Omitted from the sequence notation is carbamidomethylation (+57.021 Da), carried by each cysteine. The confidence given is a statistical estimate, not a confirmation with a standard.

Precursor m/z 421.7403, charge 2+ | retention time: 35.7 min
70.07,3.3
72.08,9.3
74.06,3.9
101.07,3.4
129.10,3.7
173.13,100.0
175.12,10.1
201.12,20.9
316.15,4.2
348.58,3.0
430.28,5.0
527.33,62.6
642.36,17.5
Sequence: TVDPAALR
Probability correct: 0.99
Also possible: none found
Chemical formula: C36H63N11O12
Calculated mass: 841.4658 Da
Precursor mass error: +0.3 ppm
Matched intensity: 96%
Backbone bonds with an ion: 4 of 7
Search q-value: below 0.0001
Precursor neutral mass: 841.466 Da
Residues whose order the peaks leave open: T1-V2, A5-L7
Fragment assignments:
173.13,a2
527.33,y5
201.12,b2
642.36,y6
175.12,y1
72.08,immonium V
430.28,y4
316.15,b3
74.06,a1
70.07,immonium P

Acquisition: The sample derives from Microbacterium sp. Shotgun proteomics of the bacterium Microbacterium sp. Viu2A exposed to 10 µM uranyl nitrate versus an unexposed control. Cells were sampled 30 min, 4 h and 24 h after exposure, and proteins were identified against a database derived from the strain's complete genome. The proteins had been digested by trypsin. Acquired on Q Exactive HF.